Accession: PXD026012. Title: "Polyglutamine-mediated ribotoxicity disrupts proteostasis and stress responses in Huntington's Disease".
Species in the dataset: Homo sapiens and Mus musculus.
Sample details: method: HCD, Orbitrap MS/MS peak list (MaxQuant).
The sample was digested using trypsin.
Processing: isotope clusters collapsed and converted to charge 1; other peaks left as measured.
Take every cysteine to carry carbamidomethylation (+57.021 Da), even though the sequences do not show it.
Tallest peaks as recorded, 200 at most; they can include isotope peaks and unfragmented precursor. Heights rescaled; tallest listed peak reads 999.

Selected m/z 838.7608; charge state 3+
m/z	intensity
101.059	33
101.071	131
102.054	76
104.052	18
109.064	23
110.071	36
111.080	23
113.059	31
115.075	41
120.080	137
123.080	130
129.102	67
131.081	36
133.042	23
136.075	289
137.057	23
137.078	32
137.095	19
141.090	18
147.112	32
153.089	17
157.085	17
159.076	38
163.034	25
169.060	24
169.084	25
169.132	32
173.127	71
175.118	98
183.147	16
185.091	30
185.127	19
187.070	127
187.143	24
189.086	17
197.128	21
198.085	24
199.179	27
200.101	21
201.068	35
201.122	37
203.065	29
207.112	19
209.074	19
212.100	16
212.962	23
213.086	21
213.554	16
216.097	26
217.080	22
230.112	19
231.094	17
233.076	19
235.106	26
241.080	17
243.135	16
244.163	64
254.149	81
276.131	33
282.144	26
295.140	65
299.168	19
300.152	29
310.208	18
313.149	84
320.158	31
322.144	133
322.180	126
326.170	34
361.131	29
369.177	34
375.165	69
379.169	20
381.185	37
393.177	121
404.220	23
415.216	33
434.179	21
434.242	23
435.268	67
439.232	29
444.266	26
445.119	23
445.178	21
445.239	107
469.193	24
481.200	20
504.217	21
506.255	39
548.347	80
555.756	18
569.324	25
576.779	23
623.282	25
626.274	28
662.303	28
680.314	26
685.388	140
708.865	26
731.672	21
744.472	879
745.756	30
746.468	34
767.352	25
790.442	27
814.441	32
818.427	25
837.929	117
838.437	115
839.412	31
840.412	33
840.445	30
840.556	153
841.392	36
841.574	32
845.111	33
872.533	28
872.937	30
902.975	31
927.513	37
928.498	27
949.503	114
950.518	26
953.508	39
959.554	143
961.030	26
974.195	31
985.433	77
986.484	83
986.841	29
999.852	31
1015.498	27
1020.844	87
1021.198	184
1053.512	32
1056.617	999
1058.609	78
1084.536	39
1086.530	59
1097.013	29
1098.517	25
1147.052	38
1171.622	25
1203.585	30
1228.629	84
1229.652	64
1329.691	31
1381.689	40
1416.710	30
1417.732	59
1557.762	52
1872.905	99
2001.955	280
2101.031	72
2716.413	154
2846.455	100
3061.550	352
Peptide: SAYALCTFALSTGDPSQPVLLFR, probability 99%
Precursor error: -0.7 ppm | Share of listed intensity explained: 40% | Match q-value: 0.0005 | Protein: Inosine triphosphate pyrophosphatase (Itpa, Q9D892) | Residues: 111-133 | Organism: Mus musculus | Order taken from the database: S1-A2, C6-A9, T12-G13, P18-V19
Annotated peaks:
101.07 Imm-Q
120.08 Imm-F
131.08 a2
133.04 Imm-C(cam)
136.08 Imm-Y
137.08 Imm-Y 13C
159.08 b2
175.12 y1
295.14 internal PSQ-18
310.21 internal PVL
313.15 internal PSQ
320.16 internal TFA
322.14 b3
322.18 y2
361.13 internal STGD
375.17 b4-18
393.18 b4
435.27 y3
506.26 b5
548.35 y4
708.87 y13^2
744.47 y6
872.53 y7
959.55 y8
985.43 b9
1056.62 y9
1098.52 b10
1171.62 y10
1329.69 y12
1416.71 y13